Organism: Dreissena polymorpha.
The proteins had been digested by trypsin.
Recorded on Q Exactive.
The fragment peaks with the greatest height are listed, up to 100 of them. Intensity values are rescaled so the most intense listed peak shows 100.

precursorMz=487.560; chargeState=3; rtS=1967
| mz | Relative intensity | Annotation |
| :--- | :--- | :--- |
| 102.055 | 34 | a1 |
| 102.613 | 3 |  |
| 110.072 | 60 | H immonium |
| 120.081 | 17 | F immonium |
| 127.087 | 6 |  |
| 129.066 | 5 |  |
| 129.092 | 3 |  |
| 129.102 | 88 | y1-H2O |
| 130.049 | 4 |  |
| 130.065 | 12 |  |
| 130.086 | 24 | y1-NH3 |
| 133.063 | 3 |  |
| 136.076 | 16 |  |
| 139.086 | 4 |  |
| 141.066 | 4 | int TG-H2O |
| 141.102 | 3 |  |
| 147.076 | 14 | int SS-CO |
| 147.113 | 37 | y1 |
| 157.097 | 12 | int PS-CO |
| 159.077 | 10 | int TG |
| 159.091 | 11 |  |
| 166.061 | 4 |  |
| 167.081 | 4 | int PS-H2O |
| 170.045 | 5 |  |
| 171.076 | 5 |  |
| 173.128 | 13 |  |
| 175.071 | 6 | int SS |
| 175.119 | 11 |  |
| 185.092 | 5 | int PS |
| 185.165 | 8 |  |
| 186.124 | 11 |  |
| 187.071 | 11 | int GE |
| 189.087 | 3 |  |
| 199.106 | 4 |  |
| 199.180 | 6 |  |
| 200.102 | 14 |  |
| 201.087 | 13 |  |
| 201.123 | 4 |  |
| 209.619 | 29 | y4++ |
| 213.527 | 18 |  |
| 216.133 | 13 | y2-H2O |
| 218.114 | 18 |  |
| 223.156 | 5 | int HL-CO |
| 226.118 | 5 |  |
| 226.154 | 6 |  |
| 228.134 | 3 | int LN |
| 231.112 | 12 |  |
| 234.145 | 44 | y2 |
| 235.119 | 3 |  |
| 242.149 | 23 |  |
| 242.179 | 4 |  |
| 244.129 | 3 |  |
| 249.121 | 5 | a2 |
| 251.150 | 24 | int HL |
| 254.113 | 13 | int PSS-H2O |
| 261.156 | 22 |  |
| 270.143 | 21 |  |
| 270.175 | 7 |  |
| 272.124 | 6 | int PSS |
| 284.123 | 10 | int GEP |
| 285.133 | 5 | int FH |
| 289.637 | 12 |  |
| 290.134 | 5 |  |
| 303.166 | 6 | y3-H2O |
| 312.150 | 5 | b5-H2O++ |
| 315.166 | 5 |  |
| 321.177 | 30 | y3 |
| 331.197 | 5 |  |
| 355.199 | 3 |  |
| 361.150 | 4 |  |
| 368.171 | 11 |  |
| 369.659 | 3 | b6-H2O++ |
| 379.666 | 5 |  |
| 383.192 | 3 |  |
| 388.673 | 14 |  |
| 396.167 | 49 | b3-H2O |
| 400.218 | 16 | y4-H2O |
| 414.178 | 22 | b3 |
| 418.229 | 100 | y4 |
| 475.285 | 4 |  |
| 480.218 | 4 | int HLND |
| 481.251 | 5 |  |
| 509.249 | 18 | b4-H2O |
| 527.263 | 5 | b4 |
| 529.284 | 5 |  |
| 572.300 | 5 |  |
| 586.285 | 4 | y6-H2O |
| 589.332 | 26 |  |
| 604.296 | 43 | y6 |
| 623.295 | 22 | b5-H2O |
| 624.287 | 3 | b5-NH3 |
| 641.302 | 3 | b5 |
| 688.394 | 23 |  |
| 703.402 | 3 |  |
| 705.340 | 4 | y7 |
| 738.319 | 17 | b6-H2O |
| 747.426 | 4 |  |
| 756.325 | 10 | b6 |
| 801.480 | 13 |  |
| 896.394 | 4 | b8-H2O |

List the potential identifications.
EFHLNDTGEPSSK
Conf.: 99%

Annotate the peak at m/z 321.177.
The peak at m/z 321.177 belongs to y3, i.e. the last 3 residues (SSK), charge 1+.

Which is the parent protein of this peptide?
SET protein (DPMN_149812, A0A9D4FEH6), residues 117 to 129.

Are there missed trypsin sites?
None present.

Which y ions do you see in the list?
y1, y2, y3, y4, y6 and y7.